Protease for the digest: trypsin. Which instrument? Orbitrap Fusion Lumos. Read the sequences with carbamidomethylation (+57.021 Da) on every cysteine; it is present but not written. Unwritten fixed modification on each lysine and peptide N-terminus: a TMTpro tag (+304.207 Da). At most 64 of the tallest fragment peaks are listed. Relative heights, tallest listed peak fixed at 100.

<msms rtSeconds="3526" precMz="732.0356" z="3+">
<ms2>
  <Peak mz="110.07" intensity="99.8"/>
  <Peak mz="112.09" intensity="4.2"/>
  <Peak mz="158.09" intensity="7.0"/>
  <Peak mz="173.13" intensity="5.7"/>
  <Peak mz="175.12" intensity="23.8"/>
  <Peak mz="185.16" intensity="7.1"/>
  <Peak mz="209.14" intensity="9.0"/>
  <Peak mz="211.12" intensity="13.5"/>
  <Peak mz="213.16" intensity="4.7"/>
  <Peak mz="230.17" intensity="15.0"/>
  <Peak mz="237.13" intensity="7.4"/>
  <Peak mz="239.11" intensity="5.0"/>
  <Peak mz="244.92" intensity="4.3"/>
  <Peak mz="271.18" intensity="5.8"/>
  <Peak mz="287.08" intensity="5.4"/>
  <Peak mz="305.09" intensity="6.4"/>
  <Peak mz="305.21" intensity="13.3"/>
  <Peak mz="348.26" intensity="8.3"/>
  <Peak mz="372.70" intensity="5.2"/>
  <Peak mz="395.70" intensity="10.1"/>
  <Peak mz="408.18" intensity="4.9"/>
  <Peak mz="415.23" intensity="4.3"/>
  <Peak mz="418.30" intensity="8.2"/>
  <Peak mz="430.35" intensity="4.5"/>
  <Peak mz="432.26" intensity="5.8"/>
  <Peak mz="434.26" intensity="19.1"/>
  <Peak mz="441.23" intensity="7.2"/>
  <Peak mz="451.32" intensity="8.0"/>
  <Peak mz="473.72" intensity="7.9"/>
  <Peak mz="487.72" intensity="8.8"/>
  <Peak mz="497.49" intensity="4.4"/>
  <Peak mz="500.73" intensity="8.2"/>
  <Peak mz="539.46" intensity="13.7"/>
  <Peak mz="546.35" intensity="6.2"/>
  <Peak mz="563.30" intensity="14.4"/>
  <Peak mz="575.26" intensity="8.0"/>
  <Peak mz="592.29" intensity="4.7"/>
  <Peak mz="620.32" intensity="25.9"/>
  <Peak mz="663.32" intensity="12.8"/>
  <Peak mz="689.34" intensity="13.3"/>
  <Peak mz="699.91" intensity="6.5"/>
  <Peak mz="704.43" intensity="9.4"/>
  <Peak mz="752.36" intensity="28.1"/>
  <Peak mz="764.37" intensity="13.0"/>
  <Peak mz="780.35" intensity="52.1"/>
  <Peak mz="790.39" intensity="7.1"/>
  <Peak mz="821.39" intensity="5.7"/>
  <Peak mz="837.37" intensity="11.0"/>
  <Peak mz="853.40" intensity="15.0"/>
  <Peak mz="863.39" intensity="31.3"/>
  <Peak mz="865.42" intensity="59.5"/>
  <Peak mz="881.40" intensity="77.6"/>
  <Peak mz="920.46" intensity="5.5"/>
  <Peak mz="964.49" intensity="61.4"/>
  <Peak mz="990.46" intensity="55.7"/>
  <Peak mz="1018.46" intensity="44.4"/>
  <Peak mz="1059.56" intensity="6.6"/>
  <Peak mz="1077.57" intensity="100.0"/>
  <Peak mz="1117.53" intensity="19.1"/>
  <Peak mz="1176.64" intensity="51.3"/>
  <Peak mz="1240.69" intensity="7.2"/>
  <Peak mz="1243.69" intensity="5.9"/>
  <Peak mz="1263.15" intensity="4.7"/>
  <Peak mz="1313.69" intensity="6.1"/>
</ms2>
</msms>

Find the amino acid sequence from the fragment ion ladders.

Neutral mass 2193.085 Da (precursor m/z 732.0356, 3+).

The y series goes from the C-terminus, and its starting value is water plus a proton (19.018):
y1 175.12: +156.10 = R
y 432.26: +257.14 = possibly R + T (order not shown)
y 592.29: +160.03 = C(+57.02)
y 663.32: +71.03 = A
y 764.37: +101.05 = T
y 865.42: +101.05 = T
y 964.49: +99.07 = V
y 1077.57: +113.08 = L/I
y 1176.64: +99.07 = V
y 1313.69: +137.05 = H
Beyond the last y ion, up to the whole peptide (MH+): 880.40 = residues not identified by this step

b-ion ladder, read starting at the N-terminus, from a single proton (1.007):
b1 434.26: +433.25 = E with the terminal +304.21
b2 563.30: +129.04 = E
b3 620.32: +57.02 = G
b4 780.35: +160.03 = C(+57.02)
b5 881.40: +101.05 = T
b6 1018.46: +137.06 = H
b7 1117.53: +99.07 = V

Partial sequence: EEGCTHVLVTTAC{257.14}R. I and L are not distinguished.

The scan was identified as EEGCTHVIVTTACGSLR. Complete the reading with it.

GSL accounts for the 257.14 gap (calc. 257.138).
Its calculated mass is 2193.084 Da, and the precursor gives 2193.085.

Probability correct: 99%
Peak annotations:
imm H: 110.07
imm R-17: 112.09
y1-17: 158.09
y1: 175.12
internal VI-28: 185.16
internal HV-28: 209.14
internal TH-28: 211.12
internal VI: 213.16
internal HV: 237.13
internal TH: 239.11
y2-17: 271.18
internal CGS-18: 287.08
internal CGS: 305.09
intact tag: 305.21
y4-17: 415.23
y4: 432.26
b1: 434.26
b6-18(2+): 500.73
b2: 563.30
y5-17: 575.26
y5: 592.29
b3: 620.32
y6: 663.32
a4: 752.36
y7: 764.37
b4: 780.35
a5: 853.40
b5-18: 863.39
y8: 865.42
b5: 881.40
y9: 964.49
a6: 990.46
b6: 1018.46
y10-18: 1059.56
y10: 1077.57
b7: 1117.53
y11: 1176.64
y12: 1313.69